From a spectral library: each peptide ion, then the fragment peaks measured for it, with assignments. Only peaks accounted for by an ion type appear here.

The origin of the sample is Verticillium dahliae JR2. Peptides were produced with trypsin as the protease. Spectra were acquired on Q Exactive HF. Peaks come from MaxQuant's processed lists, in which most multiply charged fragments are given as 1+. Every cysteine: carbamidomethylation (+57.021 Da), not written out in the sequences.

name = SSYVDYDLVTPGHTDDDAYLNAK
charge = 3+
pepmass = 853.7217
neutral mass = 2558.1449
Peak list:
1416.639|1.00 (y13+)
320.124|0.48 (b3-H2O+)
394.124|0.30 (DYD internal)
1517.681|0.23 (y14+)
338.135|0.20 (b3+)
1125.497|0.16 (y10+)
332.192|0.13 (y3+)
251.103|0.13 (SY internal)
507.209|0.12 (DYDL internal)
235.144|0.12 (YV-CO internal)
679.373|0.11 (y6+)
1399.603|0.11 (y13-NH3+)
378.165|0.09 (YVD internal)
445.277|0.09 (y4+)
279.099|0.08 (DY internal)
201.124|0.08 (y2-NH3+)
1024.453|0.08 (y9+)
1398.618|0.08 (y13-H2O+)
218.150|0.07 (y2+)
229.118|0.07 (DL internal)
315.164|0.06 (y3-NH3+)
1061.967|0.06 (y19++)
392.182|0.04 (YDL internal)
1319.576|0.04 (y12+)
794.408|0.04 (y7+)
223.106|0.03 (SY-CO internal)
631.777|0.03 (y11++)
493.193|0.03 (VDYD internal)
909.421|0.03 (y8+)
651.284|0.03 (y12-H2O++)
1616.748|0.03 (y15+)
263.139|0.03 (YV internal)
429.235|0.02 (DLVT internal)
END
Estimated confidence: 99%

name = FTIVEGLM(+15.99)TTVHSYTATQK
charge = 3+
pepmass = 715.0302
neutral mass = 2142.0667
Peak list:
935.459|1.00 (y8+)
249.124|0.90 (b2+)
221.129|0.83 (a2+)
231.113|0.79 (b2-H2O+)
344.197|0.76 (b3-H2O+)
1236.606|0.51 (y11+)
798.391|0.37 (y7+)
257.160|0.27 (y2-H2O+)
1034.525|0.16 (y9+)
376.218|0.16 (y3+)
891.442|0.14 (y16++)
1135.583|0.13 (y10+)
258.143|0.12 (y2-NH3+)
711.373|0.12 (y6+)
841.905|0.11 (y15++)
275.170|0.09 (y2+)
286.138|0.09 (VEG internal)
300.156|0.08 (EGL internal)
END
Estimated confidence: 99%

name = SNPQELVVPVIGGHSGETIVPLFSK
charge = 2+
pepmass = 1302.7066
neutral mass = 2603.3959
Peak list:
1737.950|1.00 (y17+)
591.351|0.34 (y5+)
768.390|0.21 (b7+)
355.161|0.21 (PQE internal)
1837.027|0.16 (y18+)
669.321|0.16 (b6+)
468.246|0.14 (PQEL internal)
567.315|0.14 (PQELV internal)
226.119|0.12 (PQ internal)
1428.749|0.12 (y14+)
2014.057|0.12 (b20+)
556.237|0.11 (b5+)
867.457|0.09 (b8+)
750.378|0.08 (b7-H2O+)
651.313|0.07 (b6-H2O+)
1936.088|0.07 (y19+)
666.383|0.06 (PQELVV internal)
751.367|0.06 (b7-NH3+)
690.421|0.06 (y6+)
381.214|0.06 (y3+)
652.299|0.05 (b6-NH3+)
538.224|0.05 (b5-H2O+)
1719.943|0.04 (y17-H2O+)
1541.836|0.04 (y15+)
1177.654|0.04 (y11+)
850.432|0.03 (b8-NH3+)
211.144|0.03 (PL internal)
1371.719|0.03 (y13+)
1090.606|0.03 (y10+)
539.212|0.02 (b5-NH3+)
427.195|0.02 (b4+)
234.146|0.02 (y2+)
1314.690|0.02 (y12+)
904.547|0.02 (y8+)
849.444|0.02 (b8-H2O+)
641.328|0.02 (a6+)
202.083|0.02 (b2+)
1720.925|0.02 (y17-NH3+)
358.212|0.02 (PLF internal)
1819.003|0.02 (y18-H2O+)
561.314|0.02 (PVIGGH internal)
1640.908|0.01 (y16+)
2403.318|0.01 (y23+)
494.298|0.01 (y4+)
573.341|0.01 (y5-H2O+)
END
Estimated confidence: 99%

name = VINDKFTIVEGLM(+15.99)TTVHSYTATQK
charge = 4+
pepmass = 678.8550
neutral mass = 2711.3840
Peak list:
717.391|1.00 (b6+)
251.103|0.50 (SY internal)
818.443|0.48 (b7+)
935.455|0.42 (y8+)
249.124|0.29 (FT internal)
1553.760|0.24 (y14+)
1034.517|0.22 (y9+)
798.409|0.21 (y7+)
213.160|0.18 (b2+)
800.426|0.16 (b7-H2O+)
913.517|0.15 (b8-H2O+)
258.145|0.13 (y2-NH3+)
1236.607|0.12 (y11+)
801.416|0.11 (b7-NH3+)
197.129|0.11 (TI-H2O internal)
201.124|0.09 (TV internal)
1383.644|0.07 (y12+)
275.171|0.06 (y2+)
505.241|0.06 (NDKF internal)
215.139|0.05 (TI internal)
286.140|0.05 (VEG internal)
376.218|0.05 (y3+)
244.130|0.05 (DK internal)
548.308|0.05 (y5+)
1135.573|0.05 (y10+)
257.161|0.05 (y2-H2O+)
711.369|0.05 (y6+)
699.381|0.04 (b6-H2O+)
570.328|0.04 (b5+)
229.119|0.04 (VE internal)
1017.497|0.04 (y9-NH3+)
447.258|0.04 (y4+)
230.114|0.04 (TQ internal)
700.368|0.03 (b6-NH3+)
618.807|0.03 (y11++)
187.145|0.03 (TI-CO internal)
END
Estimated confidence: 99%